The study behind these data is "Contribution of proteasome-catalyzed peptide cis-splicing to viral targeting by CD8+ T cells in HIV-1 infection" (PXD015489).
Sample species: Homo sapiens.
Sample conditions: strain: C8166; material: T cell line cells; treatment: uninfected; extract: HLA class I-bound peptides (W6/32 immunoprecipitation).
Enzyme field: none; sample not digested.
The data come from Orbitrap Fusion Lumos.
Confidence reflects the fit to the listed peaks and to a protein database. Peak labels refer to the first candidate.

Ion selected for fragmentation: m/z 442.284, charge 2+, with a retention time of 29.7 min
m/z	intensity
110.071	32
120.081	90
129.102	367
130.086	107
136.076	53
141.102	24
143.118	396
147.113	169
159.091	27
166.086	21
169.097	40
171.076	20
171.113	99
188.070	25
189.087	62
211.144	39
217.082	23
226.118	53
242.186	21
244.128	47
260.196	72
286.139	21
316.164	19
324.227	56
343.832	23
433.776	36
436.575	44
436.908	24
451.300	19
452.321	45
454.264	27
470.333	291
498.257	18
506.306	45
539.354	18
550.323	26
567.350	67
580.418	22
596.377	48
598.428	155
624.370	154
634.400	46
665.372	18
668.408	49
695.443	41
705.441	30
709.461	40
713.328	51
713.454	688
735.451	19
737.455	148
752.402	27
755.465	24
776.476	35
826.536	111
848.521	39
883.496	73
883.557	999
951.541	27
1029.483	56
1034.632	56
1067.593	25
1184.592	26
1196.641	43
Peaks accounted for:
129.102,y1-H2O
130.086,y1-NH3
143.118,a2
147.113,y1
171.113,b2
211.144,int(PL)
242.186,y2-H2O
244.128,int(DK)
260.196,y2
286.139,b3
324.227,int(PLL)
452.321,y4-H2O
454.264,int(LDKP)
470.333,y4
596.377,a6
598.428,y5
624.370,b6
695.443,y6-H2O
709.461,a7
713.454,y6
737.455,b7
826.536,y7
883.557,p
Leading candidate: GLDKPLLK [99%]
Modified residues: none | Formula: C41H74N10O11 | Calculated mass: 882.5539 Da | Backbone bonds with an ion: 6 of 7 | Protein's organism: Homo sapiens | Measured neutral mass: 882.553 Da